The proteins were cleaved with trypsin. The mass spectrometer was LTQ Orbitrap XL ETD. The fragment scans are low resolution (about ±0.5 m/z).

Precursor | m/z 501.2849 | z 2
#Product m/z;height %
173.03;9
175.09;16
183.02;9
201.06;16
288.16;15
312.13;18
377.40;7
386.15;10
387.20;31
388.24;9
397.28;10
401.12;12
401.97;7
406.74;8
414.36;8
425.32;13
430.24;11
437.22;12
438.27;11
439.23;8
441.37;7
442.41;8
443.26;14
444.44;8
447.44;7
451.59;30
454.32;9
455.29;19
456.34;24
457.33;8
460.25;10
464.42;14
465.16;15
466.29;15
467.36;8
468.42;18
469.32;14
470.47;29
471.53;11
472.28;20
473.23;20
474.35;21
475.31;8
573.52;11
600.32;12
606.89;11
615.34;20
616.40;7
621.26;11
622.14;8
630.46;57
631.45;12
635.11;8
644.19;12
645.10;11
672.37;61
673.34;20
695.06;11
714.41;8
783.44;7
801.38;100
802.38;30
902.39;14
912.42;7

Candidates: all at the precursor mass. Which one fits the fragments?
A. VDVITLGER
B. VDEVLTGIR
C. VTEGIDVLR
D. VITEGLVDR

Best fit: C
b and y ions with a match: 5 for A, 6 for B, 11 for C and 4 for D.

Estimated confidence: high
Annotated peaks: 173.03: a2; 175.09: y1; 183.02: b2-H2O; 201.06: b2; 288.16: y2; 312.13: b3-H2O; 387.20: y3 or b4; 615.34: y5; 616.40: y5 iso1; 672.37: y6; 673.34: y6 iso1; 714.41: b7; 783.44: y7-H2O; 801.38: y7; 802.38: y7 iso1; 902.39: y8